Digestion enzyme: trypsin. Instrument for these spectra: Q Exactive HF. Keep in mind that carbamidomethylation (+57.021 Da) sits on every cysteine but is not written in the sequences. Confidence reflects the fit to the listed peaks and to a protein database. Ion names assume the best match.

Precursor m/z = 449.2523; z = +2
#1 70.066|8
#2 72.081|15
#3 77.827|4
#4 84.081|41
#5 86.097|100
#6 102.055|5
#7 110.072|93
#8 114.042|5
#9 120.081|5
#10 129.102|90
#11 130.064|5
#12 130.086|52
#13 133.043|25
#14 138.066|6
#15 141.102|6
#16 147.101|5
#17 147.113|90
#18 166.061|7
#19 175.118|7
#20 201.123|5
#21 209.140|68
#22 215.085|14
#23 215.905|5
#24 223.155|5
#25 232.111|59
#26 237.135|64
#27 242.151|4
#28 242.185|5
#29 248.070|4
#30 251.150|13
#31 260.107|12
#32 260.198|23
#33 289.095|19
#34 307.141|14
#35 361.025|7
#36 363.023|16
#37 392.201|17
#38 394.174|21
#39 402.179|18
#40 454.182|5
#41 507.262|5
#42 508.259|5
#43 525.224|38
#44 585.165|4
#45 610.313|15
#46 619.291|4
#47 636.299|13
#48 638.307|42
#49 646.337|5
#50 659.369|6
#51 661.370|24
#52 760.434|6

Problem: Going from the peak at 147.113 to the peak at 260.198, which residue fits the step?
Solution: They sit 113.085 apart, and that matches leucine or isoleucine (L/I) (residue mass 113.084).

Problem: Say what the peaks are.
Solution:
72.081: imm(V)
84.081: imm(K-17)
86.097: imm(L/I)
110.072: imm(H)
129.102: y(1)-18
130.086: y(1)-17
133.043: imm(C(cam))
147.113: y(1)
209.140: a(2)
232.111: VC-28 internal
237.135: b(2)
242.151: GAL internal
242.185: y(2)-18
260.107: VC internal
260.198: y(2)
289.095: CGA internal
402.179: CGAL internal
454.182: b(4)
525.224: b(5)
610.313: a(6)
638.307: b(6)
661.370: y(6)
760.434: y(7)

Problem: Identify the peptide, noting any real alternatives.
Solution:
* HVCGALLK	99%

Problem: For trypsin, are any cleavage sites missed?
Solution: It has none.

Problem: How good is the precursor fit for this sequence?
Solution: Compared with the calculated m/z (449.2524), the error amounts to -0.2 ppm.